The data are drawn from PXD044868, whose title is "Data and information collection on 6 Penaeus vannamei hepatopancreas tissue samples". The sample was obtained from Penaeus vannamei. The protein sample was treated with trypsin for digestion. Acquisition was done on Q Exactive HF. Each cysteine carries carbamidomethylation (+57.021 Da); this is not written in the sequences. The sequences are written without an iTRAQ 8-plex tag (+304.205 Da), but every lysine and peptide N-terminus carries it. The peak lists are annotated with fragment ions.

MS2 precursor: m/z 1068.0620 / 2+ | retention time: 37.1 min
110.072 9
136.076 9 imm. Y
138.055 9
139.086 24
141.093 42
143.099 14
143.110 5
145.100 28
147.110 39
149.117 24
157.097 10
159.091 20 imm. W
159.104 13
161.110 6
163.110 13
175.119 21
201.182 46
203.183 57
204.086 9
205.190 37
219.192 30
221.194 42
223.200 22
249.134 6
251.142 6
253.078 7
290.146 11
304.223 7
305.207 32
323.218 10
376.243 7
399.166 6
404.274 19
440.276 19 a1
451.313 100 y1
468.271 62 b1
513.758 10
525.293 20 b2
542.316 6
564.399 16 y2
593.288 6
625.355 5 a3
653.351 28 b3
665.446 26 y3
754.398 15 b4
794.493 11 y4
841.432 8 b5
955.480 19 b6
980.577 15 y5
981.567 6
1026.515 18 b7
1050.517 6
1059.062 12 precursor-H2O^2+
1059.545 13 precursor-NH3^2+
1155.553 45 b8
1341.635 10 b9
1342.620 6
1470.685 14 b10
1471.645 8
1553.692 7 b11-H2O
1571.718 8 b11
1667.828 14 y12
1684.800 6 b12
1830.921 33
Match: YGQTSNAEWETIK (near certain, 99%)
Mods: only the fixed ones; Calculated mass: 2134.1156 Da; Precursor mass error: -2.9 ppm; Bond coverage: 12 of 12; Neutral mass: 2134.109 Da; Order taken from the database: none